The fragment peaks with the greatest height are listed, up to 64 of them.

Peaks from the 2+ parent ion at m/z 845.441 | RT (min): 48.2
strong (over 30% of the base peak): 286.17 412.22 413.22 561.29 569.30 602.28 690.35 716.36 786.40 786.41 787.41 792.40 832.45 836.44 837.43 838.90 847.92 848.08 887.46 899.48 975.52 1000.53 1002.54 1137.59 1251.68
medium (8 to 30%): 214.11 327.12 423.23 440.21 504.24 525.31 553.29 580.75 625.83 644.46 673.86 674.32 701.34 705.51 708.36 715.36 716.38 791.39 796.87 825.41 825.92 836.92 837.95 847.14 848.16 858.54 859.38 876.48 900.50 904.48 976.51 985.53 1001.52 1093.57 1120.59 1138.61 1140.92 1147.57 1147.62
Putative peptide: [Gln->pyro-Glu]-QSGAIIHTIALGPSADR
Probability correct: 90%
Close rivals: nothing close
Modifications: cyclisation to pyroglutamate on the N-terminus
Molecular formula: C73H120N22O24
Calculated monoisotopic mass: 1688.8846 Da
Explained intensity: 47%
Cleavages seen: 7 of 16
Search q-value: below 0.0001
Stretches of unproven order: Q1-I5, G12-R17
Annotated peaks:
602.28: y6
715.36: y7
786.41: y8
899.48: y9
1000.53: y10
1137.59: y11
569.30: y11^2+
625.83: y12^2+
440.21: b5
553.29: b6
690.35: b7
791.39: b8
904.48: b9
975.52: b10
1120.59: y11-17
673.86: y13-17^2+
887.46: b9-17
412.22: a5
876.48: a9
836.44: parent-18^2+
836.92: parent-17^2+
286.17: internal-TIA
423.23: internal-HTIA

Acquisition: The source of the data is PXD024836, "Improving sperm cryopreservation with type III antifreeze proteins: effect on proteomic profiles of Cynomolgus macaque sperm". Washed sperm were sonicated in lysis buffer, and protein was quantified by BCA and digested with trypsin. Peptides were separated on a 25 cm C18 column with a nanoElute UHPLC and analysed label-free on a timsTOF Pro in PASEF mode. Experimental condition: organism: Macaca fascicularis; material: sperm. Protease used: trypsin. Acquisition instrument: timsTOF Pro.